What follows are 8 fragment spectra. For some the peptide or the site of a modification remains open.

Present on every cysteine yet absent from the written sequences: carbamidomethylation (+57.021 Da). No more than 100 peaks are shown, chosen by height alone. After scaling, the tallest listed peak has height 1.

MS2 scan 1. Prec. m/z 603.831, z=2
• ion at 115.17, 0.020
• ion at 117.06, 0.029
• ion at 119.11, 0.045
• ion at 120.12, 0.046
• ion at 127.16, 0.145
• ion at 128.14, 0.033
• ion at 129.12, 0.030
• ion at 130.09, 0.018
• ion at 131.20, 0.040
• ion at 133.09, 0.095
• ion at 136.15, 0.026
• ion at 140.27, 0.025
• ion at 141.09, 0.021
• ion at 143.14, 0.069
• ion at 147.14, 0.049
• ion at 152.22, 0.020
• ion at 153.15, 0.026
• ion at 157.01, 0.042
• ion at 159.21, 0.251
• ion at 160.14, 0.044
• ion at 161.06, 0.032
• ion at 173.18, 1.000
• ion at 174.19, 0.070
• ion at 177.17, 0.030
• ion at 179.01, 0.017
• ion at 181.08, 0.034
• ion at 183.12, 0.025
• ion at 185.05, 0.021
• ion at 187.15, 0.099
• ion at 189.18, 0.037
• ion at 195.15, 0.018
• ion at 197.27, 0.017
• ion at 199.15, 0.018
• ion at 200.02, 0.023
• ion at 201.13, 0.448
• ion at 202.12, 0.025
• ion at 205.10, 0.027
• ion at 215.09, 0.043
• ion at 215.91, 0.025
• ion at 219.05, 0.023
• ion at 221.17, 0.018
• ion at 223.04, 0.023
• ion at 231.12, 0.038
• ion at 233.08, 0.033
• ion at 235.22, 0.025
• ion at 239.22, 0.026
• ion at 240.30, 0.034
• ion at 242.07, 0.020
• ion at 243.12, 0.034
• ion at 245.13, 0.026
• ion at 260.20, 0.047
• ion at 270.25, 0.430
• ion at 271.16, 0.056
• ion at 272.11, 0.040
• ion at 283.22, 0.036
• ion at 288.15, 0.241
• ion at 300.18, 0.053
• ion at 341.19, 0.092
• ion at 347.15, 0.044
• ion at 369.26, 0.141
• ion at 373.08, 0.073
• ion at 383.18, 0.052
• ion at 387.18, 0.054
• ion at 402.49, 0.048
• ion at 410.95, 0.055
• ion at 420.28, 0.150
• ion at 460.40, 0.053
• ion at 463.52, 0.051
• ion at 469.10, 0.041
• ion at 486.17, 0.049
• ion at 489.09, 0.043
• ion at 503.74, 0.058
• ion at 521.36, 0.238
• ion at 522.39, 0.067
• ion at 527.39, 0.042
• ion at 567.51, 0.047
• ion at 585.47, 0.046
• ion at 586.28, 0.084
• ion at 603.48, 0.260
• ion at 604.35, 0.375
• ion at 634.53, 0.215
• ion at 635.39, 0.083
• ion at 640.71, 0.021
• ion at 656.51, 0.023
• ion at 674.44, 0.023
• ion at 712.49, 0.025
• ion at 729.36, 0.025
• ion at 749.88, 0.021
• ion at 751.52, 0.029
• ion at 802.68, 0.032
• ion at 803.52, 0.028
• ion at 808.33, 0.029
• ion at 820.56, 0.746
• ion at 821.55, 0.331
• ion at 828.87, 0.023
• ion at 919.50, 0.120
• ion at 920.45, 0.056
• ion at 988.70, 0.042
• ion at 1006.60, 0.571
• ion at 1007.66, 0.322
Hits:
#1 SLSVWLTCLK [99%]
PTMs: only the fixed ones
Formula: C55H91N13O15S
Neutral mass: 1205.647 Da
Residues the ladder does not order: S1-L2, C8-L9
Peak annotations: 173.18 a2, 820.56 y6, 1006.60 y8, 201.13 b2, 270.25 b3-H2O, 821.55 y6 M+1, 1007.66 y8 M+1, 159.21 imm(W), 288.15 b3, 521.36 y4, 634.53 y5, 420.28 y3, 369.26 b4-H2O, 919.50 y7, 635.39 y5 M+1, 522.39 y4 M+1, 920.45 y7 M+1, 387.18 b4, 147.14 y1, 183.12 b2-H2O

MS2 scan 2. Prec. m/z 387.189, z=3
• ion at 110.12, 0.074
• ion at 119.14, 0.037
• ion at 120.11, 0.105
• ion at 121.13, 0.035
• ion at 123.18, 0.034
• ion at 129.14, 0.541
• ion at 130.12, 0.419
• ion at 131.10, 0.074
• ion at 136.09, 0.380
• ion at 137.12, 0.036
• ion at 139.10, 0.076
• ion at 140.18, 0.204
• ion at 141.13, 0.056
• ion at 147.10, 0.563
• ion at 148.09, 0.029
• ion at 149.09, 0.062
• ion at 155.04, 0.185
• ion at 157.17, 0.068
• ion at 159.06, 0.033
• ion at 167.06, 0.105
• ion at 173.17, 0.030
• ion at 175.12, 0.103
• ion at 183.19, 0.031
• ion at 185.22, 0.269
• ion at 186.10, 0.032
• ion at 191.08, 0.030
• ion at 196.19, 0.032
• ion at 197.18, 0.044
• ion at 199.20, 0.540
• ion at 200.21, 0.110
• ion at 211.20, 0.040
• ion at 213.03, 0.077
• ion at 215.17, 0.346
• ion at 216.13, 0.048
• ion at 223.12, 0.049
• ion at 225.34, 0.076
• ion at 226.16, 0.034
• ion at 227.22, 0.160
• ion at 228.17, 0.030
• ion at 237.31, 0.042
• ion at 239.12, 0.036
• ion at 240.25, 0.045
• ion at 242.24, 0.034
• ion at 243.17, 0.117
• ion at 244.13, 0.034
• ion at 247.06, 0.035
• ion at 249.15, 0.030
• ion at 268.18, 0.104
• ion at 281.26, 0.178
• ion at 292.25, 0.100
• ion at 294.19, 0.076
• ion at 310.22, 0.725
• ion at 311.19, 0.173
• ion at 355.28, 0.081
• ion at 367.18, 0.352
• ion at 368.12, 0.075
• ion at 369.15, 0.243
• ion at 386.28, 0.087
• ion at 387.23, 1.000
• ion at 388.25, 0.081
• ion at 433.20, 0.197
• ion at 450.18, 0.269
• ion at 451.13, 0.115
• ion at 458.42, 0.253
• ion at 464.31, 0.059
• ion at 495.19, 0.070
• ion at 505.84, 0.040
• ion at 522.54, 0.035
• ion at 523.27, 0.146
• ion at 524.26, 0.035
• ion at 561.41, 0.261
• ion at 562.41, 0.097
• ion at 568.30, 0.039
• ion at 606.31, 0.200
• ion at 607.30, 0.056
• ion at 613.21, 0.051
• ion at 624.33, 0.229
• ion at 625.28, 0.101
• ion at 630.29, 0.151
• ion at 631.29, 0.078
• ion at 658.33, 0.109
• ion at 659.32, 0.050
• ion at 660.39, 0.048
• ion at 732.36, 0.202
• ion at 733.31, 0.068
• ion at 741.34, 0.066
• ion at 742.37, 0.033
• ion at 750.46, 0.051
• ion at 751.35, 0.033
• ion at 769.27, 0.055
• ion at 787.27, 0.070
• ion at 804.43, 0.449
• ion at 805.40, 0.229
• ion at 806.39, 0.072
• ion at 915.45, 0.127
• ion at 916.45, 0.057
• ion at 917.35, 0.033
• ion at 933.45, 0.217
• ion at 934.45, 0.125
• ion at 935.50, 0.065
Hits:
#1 EENIHSRM[+15.9949]K [45%]
Neutral mass: 1158.545 Da
Peak annotations: 147.10 y1, 129.14 y1-H2O, 450.18 y3, 294.19 y2, 110.12 imm(H), 787.27 y6

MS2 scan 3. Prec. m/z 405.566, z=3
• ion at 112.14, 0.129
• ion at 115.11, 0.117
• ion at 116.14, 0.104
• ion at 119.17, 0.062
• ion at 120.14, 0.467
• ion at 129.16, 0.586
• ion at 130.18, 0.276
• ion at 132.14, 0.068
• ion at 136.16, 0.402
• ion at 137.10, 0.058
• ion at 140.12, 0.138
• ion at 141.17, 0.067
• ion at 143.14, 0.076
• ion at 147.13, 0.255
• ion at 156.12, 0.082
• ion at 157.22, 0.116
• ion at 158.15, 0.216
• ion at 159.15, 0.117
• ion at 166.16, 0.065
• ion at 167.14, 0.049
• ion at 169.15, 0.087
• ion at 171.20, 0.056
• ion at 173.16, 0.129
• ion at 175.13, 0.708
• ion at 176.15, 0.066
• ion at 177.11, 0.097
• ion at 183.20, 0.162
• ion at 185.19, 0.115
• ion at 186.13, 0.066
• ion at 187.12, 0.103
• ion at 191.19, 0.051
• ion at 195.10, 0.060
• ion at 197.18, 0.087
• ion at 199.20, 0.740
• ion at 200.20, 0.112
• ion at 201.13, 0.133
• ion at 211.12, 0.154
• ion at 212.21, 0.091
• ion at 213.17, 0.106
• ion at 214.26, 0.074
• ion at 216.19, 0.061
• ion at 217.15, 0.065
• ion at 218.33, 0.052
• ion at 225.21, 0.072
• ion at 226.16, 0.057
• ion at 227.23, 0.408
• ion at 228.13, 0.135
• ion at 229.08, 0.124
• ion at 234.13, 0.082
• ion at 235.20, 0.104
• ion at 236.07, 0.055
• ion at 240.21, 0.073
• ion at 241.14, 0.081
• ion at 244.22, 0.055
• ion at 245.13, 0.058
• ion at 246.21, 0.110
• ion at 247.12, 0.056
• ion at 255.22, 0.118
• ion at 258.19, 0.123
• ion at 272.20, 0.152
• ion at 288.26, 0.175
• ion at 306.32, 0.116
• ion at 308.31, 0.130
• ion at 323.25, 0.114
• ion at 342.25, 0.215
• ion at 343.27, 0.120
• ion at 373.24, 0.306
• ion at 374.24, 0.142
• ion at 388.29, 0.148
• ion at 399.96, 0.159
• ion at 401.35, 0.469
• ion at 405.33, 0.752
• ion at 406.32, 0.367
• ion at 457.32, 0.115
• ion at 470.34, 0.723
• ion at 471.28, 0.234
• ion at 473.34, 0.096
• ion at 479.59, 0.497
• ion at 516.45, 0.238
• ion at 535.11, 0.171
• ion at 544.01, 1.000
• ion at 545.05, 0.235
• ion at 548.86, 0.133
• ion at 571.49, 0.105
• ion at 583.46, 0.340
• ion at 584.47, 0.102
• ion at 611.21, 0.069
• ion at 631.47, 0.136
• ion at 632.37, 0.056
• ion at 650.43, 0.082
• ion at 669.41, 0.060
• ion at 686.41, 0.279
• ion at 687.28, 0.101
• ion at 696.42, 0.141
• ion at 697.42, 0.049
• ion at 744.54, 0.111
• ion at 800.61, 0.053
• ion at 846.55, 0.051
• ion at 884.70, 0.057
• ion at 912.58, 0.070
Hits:
#1 KEGRIDDLLR [99%]
PTMs: none
Formula: C51H91N17O17
Neutral mass: 1213.676 Da
Residues the ladder does not order: G3-R4
Peak annotations: 544.01 y9++, 175.13 y1, 479.59 y8++, 401.35 y3, 516.45 y4, 158.15 y1-NH3 or b3++, 288.26 y2, 399.96 parent-H2O+++, 631.47 y5, 258.19 b2, 744.54 y6, 241.14 b2-NH3, 240.21 b2-H2O, 632.37 y5 M+1

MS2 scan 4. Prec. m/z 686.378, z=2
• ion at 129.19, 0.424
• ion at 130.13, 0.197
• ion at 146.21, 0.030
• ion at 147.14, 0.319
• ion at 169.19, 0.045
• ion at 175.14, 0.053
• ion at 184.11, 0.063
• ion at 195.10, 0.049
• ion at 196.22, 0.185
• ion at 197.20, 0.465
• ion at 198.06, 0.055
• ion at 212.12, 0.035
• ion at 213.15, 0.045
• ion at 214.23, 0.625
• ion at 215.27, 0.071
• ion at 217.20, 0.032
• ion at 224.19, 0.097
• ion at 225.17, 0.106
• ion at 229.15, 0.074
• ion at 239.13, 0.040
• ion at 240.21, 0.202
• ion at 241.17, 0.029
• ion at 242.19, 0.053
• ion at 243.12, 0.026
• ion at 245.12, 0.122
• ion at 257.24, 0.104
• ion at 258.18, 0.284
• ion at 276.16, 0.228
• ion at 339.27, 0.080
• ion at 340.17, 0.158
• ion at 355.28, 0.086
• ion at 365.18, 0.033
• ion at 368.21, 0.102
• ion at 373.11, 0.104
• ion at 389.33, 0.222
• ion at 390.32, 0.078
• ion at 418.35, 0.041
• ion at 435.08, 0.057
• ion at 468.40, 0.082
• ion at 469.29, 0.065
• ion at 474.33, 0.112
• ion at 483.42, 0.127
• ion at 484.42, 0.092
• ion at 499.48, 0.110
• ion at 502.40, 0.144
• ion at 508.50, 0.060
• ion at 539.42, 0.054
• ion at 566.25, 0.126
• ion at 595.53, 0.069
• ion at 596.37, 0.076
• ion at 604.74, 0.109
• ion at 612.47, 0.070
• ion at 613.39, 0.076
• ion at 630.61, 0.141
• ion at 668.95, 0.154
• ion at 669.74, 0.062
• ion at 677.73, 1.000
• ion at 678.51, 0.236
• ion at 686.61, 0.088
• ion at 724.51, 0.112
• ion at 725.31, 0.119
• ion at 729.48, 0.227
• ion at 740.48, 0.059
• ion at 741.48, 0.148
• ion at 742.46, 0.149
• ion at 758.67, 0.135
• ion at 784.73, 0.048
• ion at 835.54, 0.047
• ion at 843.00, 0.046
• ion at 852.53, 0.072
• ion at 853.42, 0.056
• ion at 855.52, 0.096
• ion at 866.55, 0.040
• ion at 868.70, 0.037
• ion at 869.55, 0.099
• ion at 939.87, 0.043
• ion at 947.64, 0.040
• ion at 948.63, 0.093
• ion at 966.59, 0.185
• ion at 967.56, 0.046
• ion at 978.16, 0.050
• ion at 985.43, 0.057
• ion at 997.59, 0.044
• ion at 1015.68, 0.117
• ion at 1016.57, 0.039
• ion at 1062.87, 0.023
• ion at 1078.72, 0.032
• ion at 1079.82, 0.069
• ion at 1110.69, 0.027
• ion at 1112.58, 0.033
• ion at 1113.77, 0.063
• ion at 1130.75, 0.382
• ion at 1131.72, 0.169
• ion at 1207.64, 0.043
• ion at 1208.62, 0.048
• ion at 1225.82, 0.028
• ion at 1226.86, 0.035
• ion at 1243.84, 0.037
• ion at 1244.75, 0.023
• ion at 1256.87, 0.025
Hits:
#1 QIDEQQKLLEK [99%]
PTMs: none
Formula: C59H102N16O21
Neutral mass: 1370.741 Da
Residues the ladder does not order: E4-Q5
Peak annotations: 677.73 parent-H2O++, 214.23 a2, 129.19 y1-H2O, 1130.75 y9, 147.14 y1, 258.18 y2-H2O, 276.16 y2, 389.33 y3, 966.59 b8-NH3, 1131.72 y9 M+1, 340.17 b3-NH3, 742.46 b6, 741.48 y6-NH3, 502.40 y4, 630.61 y5, 758.67 y6, 566.25 y9++, 725.31 b6-NH3, 1015.68 y8, 724.51 b6-H2O, 225.17 b2-NH3, 869.55 y7-NH3, 224.19 b2-H2O, 468.40 b4-H2O, 339.27 b3-H2O, 390.32 y3 M+1, 596.37 b5-H2O, 852.53 b7-H2O, 612.47 y5-H2O, 1113.77 y9-NH3, 508.50 y8++, 740.48 y6-H2O, 242.19 b2, 1208.62 b10-NH3, 967.56 b8-NH3 M+1, 997.59 y8-H2O, 1207.64 b10-H2O, 1016.57 y8 M+1, 868.70 y7-H2O, 1243.84 y10, 1078.72 b9-H2O, 1244.75 y10 M+1

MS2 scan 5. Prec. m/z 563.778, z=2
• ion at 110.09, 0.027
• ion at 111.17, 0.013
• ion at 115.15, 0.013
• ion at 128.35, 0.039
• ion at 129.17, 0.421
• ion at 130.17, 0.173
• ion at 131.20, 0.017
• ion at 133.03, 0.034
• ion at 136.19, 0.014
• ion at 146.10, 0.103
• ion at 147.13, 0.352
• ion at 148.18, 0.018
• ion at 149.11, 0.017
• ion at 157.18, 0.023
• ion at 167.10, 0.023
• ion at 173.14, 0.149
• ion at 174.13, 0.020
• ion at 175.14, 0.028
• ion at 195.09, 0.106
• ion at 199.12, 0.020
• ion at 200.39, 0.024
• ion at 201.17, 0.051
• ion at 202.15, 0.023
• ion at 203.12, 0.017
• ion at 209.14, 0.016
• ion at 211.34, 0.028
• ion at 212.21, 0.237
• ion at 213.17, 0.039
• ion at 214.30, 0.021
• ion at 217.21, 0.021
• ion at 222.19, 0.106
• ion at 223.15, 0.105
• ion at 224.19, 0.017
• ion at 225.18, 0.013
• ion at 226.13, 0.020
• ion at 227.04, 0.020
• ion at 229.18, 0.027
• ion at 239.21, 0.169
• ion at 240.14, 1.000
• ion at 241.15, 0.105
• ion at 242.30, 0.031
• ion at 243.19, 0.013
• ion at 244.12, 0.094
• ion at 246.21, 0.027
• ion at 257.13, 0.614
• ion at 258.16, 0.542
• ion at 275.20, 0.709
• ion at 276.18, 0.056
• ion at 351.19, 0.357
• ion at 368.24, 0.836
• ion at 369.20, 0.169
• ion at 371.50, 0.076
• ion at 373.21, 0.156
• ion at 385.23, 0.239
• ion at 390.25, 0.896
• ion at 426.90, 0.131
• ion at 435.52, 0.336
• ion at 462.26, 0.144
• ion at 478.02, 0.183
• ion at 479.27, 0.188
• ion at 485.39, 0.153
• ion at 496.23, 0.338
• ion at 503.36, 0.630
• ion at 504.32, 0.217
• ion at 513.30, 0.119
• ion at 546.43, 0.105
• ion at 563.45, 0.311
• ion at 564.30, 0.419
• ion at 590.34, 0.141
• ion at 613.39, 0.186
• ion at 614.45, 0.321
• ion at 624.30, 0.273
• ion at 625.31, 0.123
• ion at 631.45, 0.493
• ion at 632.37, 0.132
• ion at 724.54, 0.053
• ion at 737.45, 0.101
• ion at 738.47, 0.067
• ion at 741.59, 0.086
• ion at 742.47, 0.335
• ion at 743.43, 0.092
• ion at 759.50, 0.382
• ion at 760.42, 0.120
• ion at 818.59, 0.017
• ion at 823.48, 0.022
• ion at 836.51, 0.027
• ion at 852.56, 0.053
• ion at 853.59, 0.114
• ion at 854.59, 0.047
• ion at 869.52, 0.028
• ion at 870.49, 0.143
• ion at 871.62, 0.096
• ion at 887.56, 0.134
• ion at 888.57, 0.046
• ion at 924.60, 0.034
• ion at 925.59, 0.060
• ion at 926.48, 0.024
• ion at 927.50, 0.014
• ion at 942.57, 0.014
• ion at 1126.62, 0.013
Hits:
#1 [-17.0265]-QQQQQLDQK [99%]
PTMs: cyclisation to pyroglutamate on the N-terminus
Formula: C46H75N15O18
Neutral mass: 1125.541 Da
Residues the ladder does not order: Q1-Q2
Peak annotations: 240.14 b2, 390.25 y3, 368.24 b3, 275.20 y2, 503.36 y4, 257.13 y2-H2O, 631.45 y5, 129.17 y1-H2O, 759.50 y6, 351.19 b3-NH3, 147.13 y1, 496.23 b4, 624.30 b5, 212.21 a2, 504.32 y4 M+1, 479.27 b4-NH3, 613.39 y5-H2O, 369.20 b3 M+1, 373.21 y3-NH3, 485.39 y4-H2O, 870.49 y7-NH3, 887.56 y7, 632.37 y5 M+1, 625.31 b5 M+1, 760.42 y6 M+1, 222.19 b2-H2O, 737.45 b6, 871.62 y7-NH3 M+1, 852.56 b7, 888.57 y7 M+1, 869.52 y7-H2O

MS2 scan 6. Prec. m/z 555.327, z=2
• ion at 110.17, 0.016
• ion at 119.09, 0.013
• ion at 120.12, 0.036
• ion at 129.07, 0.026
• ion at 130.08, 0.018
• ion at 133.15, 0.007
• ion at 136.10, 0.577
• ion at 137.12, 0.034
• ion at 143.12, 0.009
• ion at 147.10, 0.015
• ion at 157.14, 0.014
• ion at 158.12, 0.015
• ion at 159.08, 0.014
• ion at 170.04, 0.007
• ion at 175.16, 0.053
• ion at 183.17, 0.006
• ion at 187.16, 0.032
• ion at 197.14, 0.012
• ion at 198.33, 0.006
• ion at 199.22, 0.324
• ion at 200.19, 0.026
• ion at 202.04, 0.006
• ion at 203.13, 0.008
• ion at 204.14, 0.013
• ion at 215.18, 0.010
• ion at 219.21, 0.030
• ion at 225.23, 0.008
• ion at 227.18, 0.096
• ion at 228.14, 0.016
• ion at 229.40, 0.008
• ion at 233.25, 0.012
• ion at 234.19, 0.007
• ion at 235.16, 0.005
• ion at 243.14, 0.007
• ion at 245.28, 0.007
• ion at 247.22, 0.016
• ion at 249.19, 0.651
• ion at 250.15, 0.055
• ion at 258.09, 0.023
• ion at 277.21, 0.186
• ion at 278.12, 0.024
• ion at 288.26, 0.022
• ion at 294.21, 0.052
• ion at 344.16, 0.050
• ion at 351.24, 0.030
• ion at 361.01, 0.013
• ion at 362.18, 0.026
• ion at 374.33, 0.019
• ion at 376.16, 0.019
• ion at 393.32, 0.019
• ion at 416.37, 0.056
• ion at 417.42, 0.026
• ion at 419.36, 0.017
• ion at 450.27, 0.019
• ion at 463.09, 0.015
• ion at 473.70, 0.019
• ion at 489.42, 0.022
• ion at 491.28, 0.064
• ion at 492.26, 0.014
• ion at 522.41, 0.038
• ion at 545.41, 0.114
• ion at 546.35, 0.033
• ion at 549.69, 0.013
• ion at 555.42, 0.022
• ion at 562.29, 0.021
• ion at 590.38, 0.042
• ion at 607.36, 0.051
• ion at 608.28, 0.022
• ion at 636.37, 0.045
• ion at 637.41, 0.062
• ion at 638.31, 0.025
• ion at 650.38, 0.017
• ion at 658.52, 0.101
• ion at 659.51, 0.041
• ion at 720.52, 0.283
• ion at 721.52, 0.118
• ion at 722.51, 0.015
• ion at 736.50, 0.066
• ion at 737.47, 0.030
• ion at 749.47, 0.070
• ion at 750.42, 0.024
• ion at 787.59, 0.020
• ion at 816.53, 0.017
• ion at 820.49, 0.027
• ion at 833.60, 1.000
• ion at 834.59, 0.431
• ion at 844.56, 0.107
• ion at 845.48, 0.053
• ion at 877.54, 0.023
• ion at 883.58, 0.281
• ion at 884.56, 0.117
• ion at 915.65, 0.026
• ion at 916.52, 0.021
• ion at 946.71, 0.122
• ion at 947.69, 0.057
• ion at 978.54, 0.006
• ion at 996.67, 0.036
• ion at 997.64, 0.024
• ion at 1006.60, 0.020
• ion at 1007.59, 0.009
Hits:
#1 LYLNRVGFK [99%]
PTMs: none
Formula: C53H84N14O12
Neutral mass: 1108.639 Da
Residues the ladder does not order: N4-V6, F8-K9
Peak annotations: 833.60 y7, 249.19 a2, 136.10 imm(Y), 834.59 y7 M+1, 720.52 y6, 277.21 b2, 946.71 b8-NH3, 721.52 y6 M+1, 947.69 b8-NH3 M+1, 294.21 y2, 120.12 imm(F), 996.67 y8, 351.24 y3, 362.18 a3, 129.07 y1-H2O, 997.64 y8 M+1

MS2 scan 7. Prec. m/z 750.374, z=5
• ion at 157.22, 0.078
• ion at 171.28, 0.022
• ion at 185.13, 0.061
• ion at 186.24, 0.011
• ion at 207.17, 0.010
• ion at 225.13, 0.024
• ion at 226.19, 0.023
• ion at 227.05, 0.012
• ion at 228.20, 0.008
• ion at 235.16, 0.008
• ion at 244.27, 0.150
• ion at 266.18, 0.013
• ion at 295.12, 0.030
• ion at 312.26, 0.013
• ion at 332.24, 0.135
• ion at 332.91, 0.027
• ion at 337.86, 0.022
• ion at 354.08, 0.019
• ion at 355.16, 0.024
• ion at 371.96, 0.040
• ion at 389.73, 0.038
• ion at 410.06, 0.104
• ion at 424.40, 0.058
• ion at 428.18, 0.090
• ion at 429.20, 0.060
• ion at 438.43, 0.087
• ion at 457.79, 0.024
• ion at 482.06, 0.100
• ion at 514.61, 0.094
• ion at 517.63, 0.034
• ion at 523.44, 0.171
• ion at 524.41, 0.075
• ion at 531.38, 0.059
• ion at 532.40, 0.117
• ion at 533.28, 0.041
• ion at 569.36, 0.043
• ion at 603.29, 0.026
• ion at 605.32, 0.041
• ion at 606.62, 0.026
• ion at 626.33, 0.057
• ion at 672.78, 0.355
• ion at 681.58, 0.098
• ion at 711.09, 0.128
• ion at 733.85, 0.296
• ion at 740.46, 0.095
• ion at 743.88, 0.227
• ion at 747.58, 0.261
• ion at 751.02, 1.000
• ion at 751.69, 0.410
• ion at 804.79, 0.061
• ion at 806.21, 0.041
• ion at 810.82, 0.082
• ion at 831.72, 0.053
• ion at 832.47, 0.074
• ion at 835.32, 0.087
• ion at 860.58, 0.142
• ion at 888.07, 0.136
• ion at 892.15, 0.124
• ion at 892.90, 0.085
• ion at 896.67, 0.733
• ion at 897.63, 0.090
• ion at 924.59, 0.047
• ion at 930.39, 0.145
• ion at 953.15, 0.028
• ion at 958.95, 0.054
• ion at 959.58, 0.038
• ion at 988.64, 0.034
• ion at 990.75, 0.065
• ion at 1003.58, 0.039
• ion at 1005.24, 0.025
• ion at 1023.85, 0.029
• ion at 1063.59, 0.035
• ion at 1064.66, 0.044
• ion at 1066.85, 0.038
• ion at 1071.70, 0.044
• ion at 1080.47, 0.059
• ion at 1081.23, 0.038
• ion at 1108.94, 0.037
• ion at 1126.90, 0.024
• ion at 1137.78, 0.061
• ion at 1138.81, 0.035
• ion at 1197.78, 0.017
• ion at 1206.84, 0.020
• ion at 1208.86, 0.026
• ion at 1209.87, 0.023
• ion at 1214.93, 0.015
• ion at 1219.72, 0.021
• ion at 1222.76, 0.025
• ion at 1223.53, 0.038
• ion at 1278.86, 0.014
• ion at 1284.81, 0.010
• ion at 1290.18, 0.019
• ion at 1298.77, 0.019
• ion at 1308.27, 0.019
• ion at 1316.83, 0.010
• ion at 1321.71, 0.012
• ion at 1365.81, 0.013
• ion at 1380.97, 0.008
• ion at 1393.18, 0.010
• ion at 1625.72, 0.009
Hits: not identified
Neutral mass: 3746.834 Da

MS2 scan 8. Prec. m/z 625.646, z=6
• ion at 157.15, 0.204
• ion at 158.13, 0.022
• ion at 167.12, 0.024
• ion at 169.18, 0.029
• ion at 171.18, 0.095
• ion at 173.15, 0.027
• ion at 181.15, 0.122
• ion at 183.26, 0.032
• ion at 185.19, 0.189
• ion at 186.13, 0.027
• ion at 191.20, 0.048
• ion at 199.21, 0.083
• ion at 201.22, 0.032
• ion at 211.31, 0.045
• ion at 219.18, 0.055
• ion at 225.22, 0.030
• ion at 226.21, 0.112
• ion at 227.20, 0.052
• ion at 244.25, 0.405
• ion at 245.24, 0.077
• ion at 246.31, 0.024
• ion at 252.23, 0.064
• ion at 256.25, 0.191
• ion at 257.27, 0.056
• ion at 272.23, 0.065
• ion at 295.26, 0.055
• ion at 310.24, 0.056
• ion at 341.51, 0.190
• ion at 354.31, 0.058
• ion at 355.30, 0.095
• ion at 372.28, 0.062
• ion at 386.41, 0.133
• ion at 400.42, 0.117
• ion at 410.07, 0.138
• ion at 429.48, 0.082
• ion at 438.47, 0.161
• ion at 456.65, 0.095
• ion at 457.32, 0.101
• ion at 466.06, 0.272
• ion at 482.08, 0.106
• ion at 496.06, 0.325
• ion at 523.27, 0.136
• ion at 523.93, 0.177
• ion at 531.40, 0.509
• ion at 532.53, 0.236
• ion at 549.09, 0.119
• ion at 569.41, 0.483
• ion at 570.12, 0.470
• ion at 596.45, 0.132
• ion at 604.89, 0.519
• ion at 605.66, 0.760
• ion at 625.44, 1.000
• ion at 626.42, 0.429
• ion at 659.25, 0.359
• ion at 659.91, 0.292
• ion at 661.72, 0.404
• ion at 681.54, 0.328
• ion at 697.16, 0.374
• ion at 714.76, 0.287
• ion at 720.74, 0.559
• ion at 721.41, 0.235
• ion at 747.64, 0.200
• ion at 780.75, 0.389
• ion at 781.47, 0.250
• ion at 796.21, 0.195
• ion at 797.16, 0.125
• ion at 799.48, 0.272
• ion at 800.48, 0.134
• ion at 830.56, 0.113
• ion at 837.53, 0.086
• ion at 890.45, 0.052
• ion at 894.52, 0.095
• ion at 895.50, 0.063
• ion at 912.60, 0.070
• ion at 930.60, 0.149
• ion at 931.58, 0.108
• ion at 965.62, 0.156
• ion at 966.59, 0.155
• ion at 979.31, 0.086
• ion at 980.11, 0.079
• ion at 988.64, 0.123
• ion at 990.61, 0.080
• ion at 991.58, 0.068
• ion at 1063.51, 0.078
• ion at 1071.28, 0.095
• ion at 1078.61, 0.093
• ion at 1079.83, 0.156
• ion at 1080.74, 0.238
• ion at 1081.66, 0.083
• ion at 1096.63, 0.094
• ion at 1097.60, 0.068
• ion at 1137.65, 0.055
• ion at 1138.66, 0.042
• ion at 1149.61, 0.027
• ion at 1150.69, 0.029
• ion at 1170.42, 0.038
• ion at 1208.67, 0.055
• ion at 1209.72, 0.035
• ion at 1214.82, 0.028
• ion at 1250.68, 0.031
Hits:
#1 SPQNSHSHSTPSSSVRPNSPSPTALAFGDHPIVQPK [99%]
PTMs: none
Formula: C161H250N50O54
Neutral mass: 3747.832 Da
Residues the ladder does not order: S1-P2, Q3-H8, S9-T10, P11-P17, N18-S21, G28-H30, P31-V33, P35-K36
Peak annotations: 720.74 b21+++, 604.89 y11++, 569.41 y10++, 244.25 y2, 697.16 y13++, 659.25 b19+++ or y19+++, 681.54 y6, 157.15 a2 or b3++, 747.64 y14++, 796.21 y15++, 341.51 y6++, 185.19 b2, 438.47 b8++, 410.07 y7++ or b4-NH3, 988.64 y19++, 226.21 y2-H2O, 990.61 y9, 1063.51 b10, 372.28 y3, 354.31 y3-H2O, 1137.65 y10, 295.26 b3-H2O, 1208.67 y11, 1138.66 y10 M+1, 1209.72 y11 M+1, 1214.82 b24++, 167.12 b2-H2O

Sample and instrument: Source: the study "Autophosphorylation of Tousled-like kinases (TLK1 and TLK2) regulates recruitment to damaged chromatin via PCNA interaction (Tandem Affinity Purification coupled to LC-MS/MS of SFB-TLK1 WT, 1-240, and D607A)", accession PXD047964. Sample: Homo sapiens. Digestion: trypsin. These spectra were measured on Orbitrap Fusion Lumos. Fragment masses are of low resolution, good to about 0.5 m/z.